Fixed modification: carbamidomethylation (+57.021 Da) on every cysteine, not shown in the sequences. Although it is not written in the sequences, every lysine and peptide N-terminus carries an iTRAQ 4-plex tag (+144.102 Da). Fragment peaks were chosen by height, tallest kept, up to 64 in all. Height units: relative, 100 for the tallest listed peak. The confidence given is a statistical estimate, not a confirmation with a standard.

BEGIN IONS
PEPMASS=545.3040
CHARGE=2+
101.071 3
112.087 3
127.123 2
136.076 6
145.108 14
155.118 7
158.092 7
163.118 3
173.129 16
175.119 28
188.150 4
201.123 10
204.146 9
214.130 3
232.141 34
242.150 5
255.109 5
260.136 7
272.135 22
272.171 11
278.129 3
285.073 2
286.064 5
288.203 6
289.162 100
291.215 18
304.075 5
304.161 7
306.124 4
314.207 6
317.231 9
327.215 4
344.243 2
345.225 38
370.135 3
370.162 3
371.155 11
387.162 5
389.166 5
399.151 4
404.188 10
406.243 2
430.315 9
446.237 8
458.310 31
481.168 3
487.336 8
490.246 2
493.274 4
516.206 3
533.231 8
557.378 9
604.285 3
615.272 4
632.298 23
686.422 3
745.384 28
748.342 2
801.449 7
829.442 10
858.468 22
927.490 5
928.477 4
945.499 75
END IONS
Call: SIIVEDNR
Conf.: near certain
Other contenders: none found
Error: -1.2 ppm; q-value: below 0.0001; From protein: Mitochondrial import inner membrane translocase subunit Tim21 (Timm21, Q8CCM6); Observed mass: 1088.593 Da
Labelled peaks:
mz,ion
112.087,imm R-NH3
145.108,tag ion
158.092,y1-NH3
175.119,y1
204.146,a1
232.141,b1
272.135,y2-NH3
289.162,y2
317.231,a2
327.215,b2-H2O
345.225,b2
387.162,y3-NH3
404.188,y3
430.315,a3
458.310,b3
516.206,y4-NH3
533.231,y4
557.378,b4
615.272,y5-NH3
632.298,y5
686.422,b5
745.384,y6
801.449,b6
858.468,y7

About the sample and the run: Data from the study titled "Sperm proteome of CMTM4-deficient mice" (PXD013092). The specimen is from Mus musculus. Sample conditions: material: sperm; itraq mix: Cmtm4 knockout and wild type. The peptides result from digestion with trypsin. The spectra were recorded on Q Exactive.